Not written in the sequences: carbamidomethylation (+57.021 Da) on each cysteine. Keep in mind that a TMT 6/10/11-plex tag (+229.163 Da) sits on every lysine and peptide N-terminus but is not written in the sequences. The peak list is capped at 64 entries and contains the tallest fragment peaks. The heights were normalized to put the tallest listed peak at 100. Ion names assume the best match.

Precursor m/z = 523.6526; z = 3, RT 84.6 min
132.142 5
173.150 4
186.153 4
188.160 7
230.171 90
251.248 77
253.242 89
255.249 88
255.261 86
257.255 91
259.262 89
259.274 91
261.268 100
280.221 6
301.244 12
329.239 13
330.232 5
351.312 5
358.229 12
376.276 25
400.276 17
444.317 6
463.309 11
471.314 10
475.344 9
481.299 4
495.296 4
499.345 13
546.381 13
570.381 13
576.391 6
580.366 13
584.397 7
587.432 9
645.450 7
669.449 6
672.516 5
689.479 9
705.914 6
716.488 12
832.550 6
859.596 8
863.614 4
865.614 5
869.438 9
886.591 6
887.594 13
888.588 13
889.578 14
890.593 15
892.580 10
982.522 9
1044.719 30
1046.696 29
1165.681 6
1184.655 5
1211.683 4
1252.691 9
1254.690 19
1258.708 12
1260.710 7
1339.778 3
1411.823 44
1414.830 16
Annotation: whole tag 230.171, y1+ 376.276, b4++ 495.296, y3+ 580.366, b1+ 587.432, a2+ 672.516, a3+ 832.550, y5+ 869.438, y6+ 982.522
Best hit: KICEGFK
Chance of being right: 0.85
Elemental formula: C63[13C]12H124N13[15N]3O17S
Calculated monoisotopic mass: 1567.9365 Da
Precursor mass error: -0.3 ppm
Matched intensity: 12%
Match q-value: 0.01
Source protein: V-type proton ATPase subunit a (MGAL_10B027985, A0A8B6DAR5)
Protein's organism: Mytilus galloprovincialis
Neutral mass: 1567.936 Da

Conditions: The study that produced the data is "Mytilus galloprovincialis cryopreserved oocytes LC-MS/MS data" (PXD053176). Biological source: Mytilus galloprovincialis. Experimental condition: material: oocytes; multiplexed conditions: seawater control, DMSO 1.5 M, ethylene glycol 1.5 M, each cryoprotectant with flash freezing or monitored slow freezing; fraction: 7. The digesting enzyme was trypsin. For these measurements the instrument was LTQ Orbitrap Elite.